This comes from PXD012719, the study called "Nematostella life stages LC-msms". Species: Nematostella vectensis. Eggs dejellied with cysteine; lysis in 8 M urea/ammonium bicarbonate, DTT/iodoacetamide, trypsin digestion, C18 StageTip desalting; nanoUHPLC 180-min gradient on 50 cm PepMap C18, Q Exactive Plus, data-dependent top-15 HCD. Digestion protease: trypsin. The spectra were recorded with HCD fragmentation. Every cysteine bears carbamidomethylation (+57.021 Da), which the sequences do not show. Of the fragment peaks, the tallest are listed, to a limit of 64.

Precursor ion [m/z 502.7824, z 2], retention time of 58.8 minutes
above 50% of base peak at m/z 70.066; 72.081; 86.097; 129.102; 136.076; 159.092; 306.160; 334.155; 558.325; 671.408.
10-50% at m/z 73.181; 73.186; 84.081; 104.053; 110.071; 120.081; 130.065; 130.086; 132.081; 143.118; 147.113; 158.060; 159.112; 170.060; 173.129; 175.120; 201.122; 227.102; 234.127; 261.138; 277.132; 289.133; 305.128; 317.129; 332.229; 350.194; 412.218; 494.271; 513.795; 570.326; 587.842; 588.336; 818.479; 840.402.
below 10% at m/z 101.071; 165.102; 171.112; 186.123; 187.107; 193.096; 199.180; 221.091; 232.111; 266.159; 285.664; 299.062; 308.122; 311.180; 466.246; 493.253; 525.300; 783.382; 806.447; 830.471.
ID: WFIPEGKK [99%]
PTMs: none | Molecular formula: C50H73N11O11 | Cleavages seen: 5 of 7 | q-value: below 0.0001 | Source protein: Uncharacterized protein (NEMVEDRAFT_v1g241950, A7S0B2) | Location: 91-98 | Observed mass: 1003.550 Da | Residues the ladder does not order: P4-E5, G6-K7
Identified fragments:
558.325,y5
159.092,imm(W)
70.066,imm(P)
306.160,a2
334.155,b2
86.097,imm(L/I)
129.102,y1-H2O
671.408,y6
84.081,imm(K-NH3)
120.081,imm(F)
147.113,y1
412.218,int PEGK
494.271,prec-NH3 2+
818.479,y7
332.229,y3
130.086,y1-NH3
227.102,int PE
186.123,int GK